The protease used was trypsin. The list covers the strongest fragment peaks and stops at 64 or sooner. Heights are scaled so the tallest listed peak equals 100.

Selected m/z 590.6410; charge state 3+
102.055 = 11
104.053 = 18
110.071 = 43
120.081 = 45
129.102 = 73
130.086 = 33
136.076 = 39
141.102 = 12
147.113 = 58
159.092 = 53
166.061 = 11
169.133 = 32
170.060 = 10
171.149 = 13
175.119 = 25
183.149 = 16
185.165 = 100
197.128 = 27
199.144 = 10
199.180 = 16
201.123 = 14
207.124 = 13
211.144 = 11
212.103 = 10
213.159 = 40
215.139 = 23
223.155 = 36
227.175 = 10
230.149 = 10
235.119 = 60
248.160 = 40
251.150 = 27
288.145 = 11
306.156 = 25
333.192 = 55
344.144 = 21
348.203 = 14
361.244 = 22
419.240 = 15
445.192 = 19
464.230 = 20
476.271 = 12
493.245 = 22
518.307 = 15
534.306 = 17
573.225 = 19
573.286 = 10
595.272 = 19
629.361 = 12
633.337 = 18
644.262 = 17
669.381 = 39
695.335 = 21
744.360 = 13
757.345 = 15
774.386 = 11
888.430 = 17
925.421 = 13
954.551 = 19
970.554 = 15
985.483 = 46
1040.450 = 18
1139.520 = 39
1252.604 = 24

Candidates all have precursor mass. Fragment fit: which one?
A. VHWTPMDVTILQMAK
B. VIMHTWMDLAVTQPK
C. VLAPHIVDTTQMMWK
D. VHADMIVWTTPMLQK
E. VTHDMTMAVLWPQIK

Option C: VLAPHIVDTTQMMWK.

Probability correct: 0.99
Peak identities: 147.113 (y1 +K), 333.192 (y2 +W), 464.230 (y3 +M), 595.272 (y4 +M), 925.421 (y7 +TTQ), 1040.450 (y8 +D), 1139.520 (y9 +V), 1252.604 (y10 +I), 695.335 (y11^2 +H), 213.159 (b2 +VL), 518.307 (b5 +APH), 129.102 (y1-H2O), 130.086 (y1-NH3), 185.165 (a2), 306.156 (int(APH)), 348.203 (int(PHI)), 419.240 (int(LAPH)), 104.053 (imm(M)), 110.071 (imm(H)), 159.092 (imm(W))